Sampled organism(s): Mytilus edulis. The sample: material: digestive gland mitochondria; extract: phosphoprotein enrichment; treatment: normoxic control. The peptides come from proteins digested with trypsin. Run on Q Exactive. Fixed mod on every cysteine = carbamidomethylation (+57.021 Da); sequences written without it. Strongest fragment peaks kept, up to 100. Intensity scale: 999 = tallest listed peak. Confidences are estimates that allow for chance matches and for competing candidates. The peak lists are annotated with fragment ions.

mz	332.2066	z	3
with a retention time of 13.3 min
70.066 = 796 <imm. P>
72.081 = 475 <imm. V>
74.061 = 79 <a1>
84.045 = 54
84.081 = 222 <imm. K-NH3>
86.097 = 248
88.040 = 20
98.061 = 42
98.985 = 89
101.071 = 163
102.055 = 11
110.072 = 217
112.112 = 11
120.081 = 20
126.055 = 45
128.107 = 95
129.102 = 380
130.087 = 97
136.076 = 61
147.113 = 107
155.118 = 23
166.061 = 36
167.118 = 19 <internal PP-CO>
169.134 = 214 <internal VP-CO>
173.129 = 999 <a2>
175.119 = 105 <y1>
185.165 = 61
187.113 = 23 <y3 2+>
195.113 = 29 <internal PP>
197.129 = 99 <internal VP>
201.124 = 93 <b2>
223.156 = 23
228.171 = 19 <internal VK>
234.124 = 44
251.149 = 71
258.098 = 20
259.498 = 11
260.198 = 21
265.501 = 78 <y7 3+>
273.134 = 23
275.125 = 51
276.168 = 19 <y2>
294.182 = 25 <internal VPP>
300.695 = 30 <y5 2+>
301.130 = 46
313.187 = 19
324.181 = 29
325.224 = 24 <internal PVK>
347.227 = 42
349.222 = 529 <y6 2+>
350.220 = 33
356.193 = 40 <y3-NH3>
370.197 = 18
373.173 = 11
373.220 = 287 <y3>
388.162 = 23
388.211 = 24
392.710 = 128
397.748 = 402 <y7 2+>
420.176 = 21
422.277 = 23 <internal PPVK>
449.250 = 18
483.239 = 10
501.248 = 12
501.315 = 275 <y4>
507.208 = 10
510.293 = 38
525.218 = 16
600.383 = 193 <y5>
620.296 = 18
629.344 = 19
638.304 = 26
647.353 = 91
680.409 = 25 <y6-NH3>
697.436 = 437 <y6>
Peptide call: TVPPVKPTR
Chance of being right: 0.99
Competing matches: none
Elemental formula: C45H79N13O12
Error: +0.9 ppm
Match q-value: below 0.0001
Protein: Uncharacterized protein (MEDL_67602, A0A8S3VHP3)